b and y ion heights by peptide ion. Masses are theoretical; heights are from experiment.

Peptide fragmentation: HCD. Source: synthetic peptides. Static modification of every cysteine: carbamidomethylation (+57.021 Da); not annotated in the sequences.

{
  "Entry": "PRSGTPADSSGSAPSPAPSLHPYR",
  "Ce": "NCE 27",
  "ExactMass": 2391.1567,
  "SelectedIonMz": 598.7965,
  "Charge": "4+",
  "mz": [175.119,298.661,334.180,346.522,391.693,407.884,431.563,435.209,435.235,470.754,478.725,499.262,507.236,519.280,550.752,562.796,586.271,611.322,631.974,646.841,667.352,678.313,690.357,718.868,762.384,782.379,805.900,854.400,863.413,869.463,940.500,956.443,1013.465,1037.553,1100.497,1124.585,1171.534,1221.637],
  "int": [200,500,300,200,900,2300,200,600,2700,200,500,900,600,5200,1300,1400,1500,10000,200,1400,800,100,900,1801,700,1200,300,100,200,1801,200,200,300,900,200,200,700,200],
  "ion": ["y1","b6^2+","b7^2+","y9^3+","b8^2+","y11^3+","y12^3+","b9^2+","y3","y8^2+","b10^2+","b5","b11^2+","y9^2+","b12^2+","y10^2+","b13^2+","y11^2+","y19^3+","y12^2+","b7","b15^2+","y13^2+","y14^2+","y15^2+","b8","y16^2+","b19^2+","y17^2+","y7","y8","b10","b11","y9","b12","y10","b13","y11"]
}

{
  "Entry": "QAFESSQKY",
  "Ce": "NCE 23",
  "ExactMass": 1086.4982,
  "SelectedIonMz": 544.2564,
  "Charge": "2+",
  "mz": [182.081,200.103,310.176,347.171,438.235,444.709,453.719,525.267,612.299,741.341,888.410,959.447],
  "int": [4614,4614,4614,1538,769,5386,1538,3845,10000,3845,6152,769],
  "ion": ["y1","b2","y2","b3","y3","y7^2+","b8^2+","y4","y5","y6","y7","y8"]
}

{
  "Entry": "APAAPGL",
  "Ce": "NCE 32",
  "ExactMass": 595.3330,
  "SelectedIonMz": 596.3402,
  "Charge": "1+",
  "mz": [169.097,189.123,240.134,286.176,311.171,357.213,408.224,465.246,525.303],
  "int": [1100,200,4500,10000,4199,1300,300,200,400],
  "ion": ["b2","y2","b3","y3","b4","y4","b5","b6","y6"]
}

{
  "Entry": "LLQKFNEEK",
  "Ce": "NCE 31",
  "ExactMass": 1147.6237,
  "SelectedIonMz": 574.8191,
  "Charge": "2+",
  "mz": [147.113,227.175,276.155,355.234,397.706,405.198,461.735,483.329,501.766,518.277,519.241,630.397,666.309,744.440,794.404,873.483,922.463,1002.525,1035.547],
  "int": [3201,4600,3799,1600,300,600,3000,300,100,7100,2800,700,8101,400,10000,1600,8799,700,2000],
  "ion": ["y1","b2","y2","b3","y6^2+","y3","y7^2+","b4","b8^2+","y8^2+","y4","b5","y5","b6","y6","b7","y7","b8","y8"]
}

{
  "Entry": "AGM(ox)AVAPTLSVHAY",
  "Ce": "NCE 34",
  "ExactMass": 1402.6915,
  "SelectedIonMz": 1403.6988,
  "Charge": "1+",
  "mz": [182.081,253.118,276.101,347.138,390.177,446.207,489.246,517.244,576.278,614.297,689.362,715.344,790.409,828.428,887.462,915.460,958.499,1057.568,1128.605,1151.588,1222.625],
  "int": [100,200,2700,3799,10000,2600,2600,2100,2100,500,1300,300,400,400,5698,300,2100,400,300,700,300],
  "ion": ["y1","y2","b3","b4","y3","b5","y4","b6","y5","b7","y6","b8","y7","b9","y8","b10","y9","y10","y11","b12","b13"]
}

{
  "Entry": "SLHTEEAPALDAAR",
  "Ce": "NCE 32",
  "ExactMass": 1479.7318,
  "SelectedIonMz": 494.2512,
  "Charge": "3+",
  "mz": [175.119,201.123,246.156,273.156,284.640,317.193,338.182,349.161,357.201,384.680,432.220,433.206,439.230,468.725,545.304,568.273,616.341,697.315,713.394,768.352,784.431,865.405,936.442],
  "int": [1400,200,600,400,100,5498,1801,400,8799,600,9702,2800,1400,300,10000,1600,9199,4700,6699,7900,200,300,1801],
  "ion": ["y1","b2","y2","y5^2+","b5^2+","y3","b3","b6^2+","y7^2+","b7^2+","y4","b8^2+","b4","b9^2+","y5","b5","y6","b6","y7","b7","y8","b8","b9"]
}

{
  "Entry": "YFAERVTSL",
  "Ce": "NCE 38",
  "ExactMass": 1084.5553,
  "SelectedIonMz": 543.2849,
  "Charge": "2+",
  "mz": [132.102,219.134,311.139,575.351,667.320,704.394,766.388,775.431,867.436,922.499],
  "int": [800,800,900,1000,700,1400,200,10000,200,3601],
  "ion": ["y1","y2","b2","y5","b5","y6","b6","y7","b7","y8"]
}

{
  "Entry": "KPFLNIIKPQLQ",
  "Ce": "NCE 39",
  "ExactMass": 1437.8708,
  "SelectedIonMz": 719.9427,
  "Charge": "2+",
  "mz": [147.076,226.155,260.160,357.221,373.223,388.219,485.272,486.307,590.366,600.350,613.367,713.434,726.451,826.519,839.535,953.578,954.614,1066.662,1179.725],
  "int": [10000,3799,4600,400,1899,400,6802,1899,400,1000,3301,3000,800,3301,400,700,1200,600,400],
  "ion": ["y1","b2","y2","b6^2+","b3","y3","y4","b4","b10^2+","b5","y5","b6","y6","b7","y7","y8","b8","y9","b10"]
}